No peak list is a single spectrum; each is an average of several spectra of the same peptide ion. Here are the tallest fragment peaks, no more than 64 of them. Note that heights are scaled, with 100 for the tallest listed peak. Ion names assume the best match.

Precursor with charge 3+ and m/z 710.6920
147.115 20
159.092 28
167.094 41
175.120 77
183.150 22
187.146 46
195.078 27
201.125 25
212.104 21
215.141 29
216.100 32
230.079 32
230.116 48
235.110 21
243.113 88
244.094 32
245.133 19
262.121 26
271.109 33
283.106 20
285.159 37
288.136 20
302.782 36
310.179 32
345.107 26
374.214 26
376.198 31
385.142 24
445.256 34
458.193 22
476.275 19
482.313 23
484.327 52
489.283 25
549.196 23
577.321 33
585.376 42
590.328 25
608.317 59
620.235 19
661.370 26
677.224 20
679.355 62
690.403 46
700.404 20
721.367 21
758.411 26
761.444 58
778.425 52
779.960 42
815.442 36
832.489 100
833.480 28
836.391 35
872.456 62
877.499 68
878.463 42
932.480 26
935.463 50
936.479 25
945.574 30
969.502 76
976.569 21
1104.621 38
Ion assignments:
mz,ion
175.120,y1 +R
374.214,y4 +AGA
445.256,y5 +A
608.317,y6 +Y
679.355,y7 +A
778.425,y8 +V
877.499,y9 +V
976.569,y10 +V
1104.621,y11 +Q
345.107,b2-H2O
Ranking:
#1 (+100.02)-DFNEALVHQVVVAYAAGAR | 99%
Mods: succinylation on the N-terminus
Elemental formula: C95H144N26O30
Matched intensity: 20%
Cleavages seen: 9 of 18
Organism: Escherichia coli
Order not fixed by the main ion series: D1-H8, A16-A18

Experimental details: Species: Escherichia coli. Fragmented using HCD.